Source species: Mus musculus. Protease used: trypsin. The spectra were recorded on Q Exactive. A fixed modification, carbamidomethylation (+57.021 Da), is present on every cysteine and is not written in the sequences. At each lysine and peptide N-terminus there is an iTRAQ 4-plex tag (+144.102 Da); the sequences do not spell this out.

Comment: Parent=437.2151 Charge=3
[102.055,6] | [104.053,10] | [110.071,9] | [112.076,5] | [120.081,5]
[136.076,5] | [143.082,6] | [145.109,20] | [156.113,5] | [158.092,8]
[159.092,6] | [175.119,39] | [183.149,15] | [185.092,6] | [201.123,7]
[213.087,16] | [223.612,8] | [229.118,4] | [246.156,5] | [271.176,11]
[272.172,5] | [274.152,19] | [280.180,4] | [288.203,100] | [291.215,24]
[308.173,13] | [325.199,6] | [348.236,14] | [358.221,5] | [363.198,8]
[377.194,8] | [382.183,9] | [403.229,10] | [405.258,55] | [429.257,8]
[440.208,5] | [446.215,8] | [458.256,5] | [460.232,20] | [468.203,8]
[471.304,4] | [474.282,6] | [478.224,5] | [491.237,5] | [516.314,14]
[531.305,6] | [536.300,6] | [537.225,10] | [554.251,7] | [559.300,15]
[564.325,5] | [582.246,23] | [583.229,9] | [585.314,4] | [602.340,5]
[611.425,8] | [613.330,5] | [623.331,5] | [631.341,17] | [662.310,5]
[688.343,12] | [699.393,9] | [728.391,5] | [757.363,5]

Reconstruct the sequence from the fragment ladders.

With a charge of 3+, the precursor at m/z 437.2151 amounts to 1308.623 Da as a neutral molecule.

y ladder as read from the C-terminus, with water plus a proton (19.018) as the base:
y1 175.119: +156.101 = R
y2 288.203: +113.084 = L/I
y3 403.229: +115.026 = D
y4 516.314: +113.085 = L/I
y5 631.341: +115.027 = D
y6 728.391: +97.050 = P
From the final y ion to the whole peptide (MH+): 581.24 = residues left unassigned

b ladder as read from the N-terminus, with a proton (1.007) as the base:
b1 308.173: +307.166 = Y with the terminal +144.10
b2 468.203: +160.030 = C(+57.02)
b3 582.246: +114.043 = N

The matched sequence, YCNPDLDLR, has a theoretical mass of 1308.625 Da. Note that the steps do not separate L from I.

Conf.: firm
Peaks accounted for:
* 175.119 = y1
* 288.203 = y2
* 403.229 = y3
* 516.314 = y4
* 631.341 = y5
* 728.391 = y6
* 308.173 = b1
* 468.203 = b2
* 582.246 = b3
* 158.092 = y1-NH3
* 271.176 = y2-NH3
* 613.330 = y5-H2O
* 280.180 = a1
* 440.208 = a2
* 554.251 = a3
* 136.076 = immonium Y
* 145.109 = whole tag